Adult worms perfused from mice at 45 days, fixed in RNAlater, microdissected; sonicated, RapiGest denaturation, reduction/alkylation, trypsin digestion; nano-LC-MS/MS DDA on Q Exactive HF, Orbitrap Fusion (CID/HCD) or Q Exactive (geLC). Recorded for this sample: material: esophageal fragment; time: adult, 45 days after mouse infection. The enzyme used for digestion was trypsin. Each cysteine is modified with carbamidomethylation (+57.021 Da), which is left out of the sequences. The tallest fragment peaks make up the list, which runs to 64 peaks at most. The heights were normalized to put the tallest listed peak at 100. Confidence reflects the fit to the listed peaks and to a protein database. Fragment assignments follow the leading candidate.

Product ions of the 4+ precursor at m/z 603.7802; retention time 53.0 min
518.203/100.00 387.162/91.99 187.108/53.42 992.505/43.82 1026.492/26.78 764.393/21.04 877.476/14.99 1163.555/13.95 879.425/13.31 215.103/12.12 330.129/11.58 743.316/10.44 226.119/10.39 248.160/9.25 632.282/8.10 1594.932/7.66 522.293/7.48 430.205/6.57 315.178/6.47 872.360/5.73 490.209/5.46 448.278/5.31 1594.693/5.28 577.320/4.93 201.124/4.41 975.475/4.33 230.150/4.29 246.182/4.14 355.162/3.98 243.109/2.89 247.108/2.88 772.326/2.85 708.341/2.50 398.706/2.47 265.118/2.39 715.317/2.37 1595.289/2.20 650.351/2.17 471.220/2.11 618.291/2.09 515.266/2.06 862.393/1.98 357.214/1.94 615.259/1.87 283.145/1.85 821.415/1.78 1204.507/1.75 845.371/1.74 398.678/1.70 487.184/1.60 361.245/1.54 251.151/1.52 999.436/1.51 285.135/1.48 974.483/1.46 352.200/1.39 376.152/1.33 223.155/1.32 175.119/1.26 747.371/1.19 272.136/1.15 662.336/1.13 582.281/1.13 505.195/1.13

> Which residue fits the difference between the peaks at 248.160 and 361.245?
Measured gap 113.085 versus residue mass 113.084: a match to leucine or isoleucine (L/I).

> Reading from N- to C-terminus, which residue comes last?
Lysine, written K.

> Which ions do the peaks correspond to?
ion	m/z
y2	248.160
y3	361.245
y4	448.278
y5	577.320
y8	879.425
y9	1026.492
y10	1163.555
y10++	582.281
b2	272.136
b3	387.162
b4	518.203
b5	615.259
b6	743.316
b7	872.360
y2-H2O	230.150
y7-H2O	747.371
y8-NH3	862.393
a4	490.209
a6	715.317
SL internal	201.124
LH-CO internal	223.155
PQ internal	226.119
YT-H2O internal	247.108
LH internal	251.151
YT internal	265.118
HF internal	285.135
TLH internal	352.200
PQE internal	355.162
YTLH internal	515.266

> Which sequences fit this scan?
RDDMPQEYTLHFNGMESLTK
Certainty: 0.99
Other possibilities: n/a
Likely also present: DVDLNQFEVK (2+, m/z 603.80): b2 215.103, y2 246.182, b3 330.129, y4 522.293, y5 650.351, y6 764.393, y7 877.476, y8 992.505